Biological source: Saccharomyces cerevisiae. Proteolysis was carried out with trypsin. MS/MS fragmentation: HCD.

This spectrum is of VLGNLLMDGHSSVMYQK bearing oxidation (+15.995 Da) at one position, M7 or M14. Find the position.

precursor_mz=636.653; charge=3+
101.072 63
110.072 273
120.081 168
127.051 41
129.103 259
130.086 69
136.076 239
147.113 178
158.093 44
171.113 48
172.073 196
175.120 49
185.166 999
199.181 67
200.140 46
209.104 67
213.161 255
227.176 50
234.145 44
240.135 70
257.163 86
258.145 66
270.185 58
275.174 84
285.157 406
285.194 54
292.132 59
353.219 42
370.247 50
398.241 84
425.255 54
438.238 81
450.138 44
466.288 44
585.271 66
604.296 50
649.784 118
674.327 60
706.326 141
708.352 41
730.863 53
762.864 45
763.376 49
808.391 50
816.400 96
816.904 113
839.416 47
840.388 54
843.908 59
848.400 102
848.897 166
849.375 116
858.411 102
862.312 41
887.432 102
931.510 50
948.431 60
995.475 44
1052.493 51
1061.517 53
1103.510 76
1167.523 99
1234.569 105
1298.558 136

M14 accounts for y4 at 585.271, y7 at 858.411 and y10 at 1167.523, which M7 cannot do. Modified at M14: VLGNLLMDGHSSVM[Oxidation]YQK.

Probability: 0.99
Peak annotations:
* 101.072 = Imm-Q
* 110.072 = Imm-H
* 129.103 = y1-H2O
* 130.086 = y1-NH3
* 136.076 = Imm-Y
* 147.113 = y1
* 171.113 = internal-LG
* 172.073 = internal-GN
* 185.166 = a2
* 199.181 = internal-LL-CO
* 213.161 = b2
* 227.176 = internal-LL
* 257.163 = y2-H2O
* 258.145 = y2-NH3
* 270.185 = b3
* 275.174 = y2
* 285.157 = internal-LGN
* 292.132 = internal-YQ
* 398.241 = internal-LGNL
* 438.238 = y3
* 585.271 = y4
* 604.296 = b12-NH3²⁺
* 649.784 = y11²⁺
* 674.327 = y12-CH4SO²⁺
* 706.326 = y12²⁺
* 762.864 = y13²⁺
* 808.391 = b15-H2O²⁺
* 816.400 = y15-CH4SO²⁺
* 816.904 = y15-CH4SO²⁺+i
* 840.388 = y7-H2O
* 848.400 = y15²⁺
* 848.897 = y15²⁺+i
* 858.411 = y7
* 995.475 = y8
* 1052.493 = y9
* 1167.523 = y10
* 1234.569 = y11-CH4SO
* 1298.558 = y11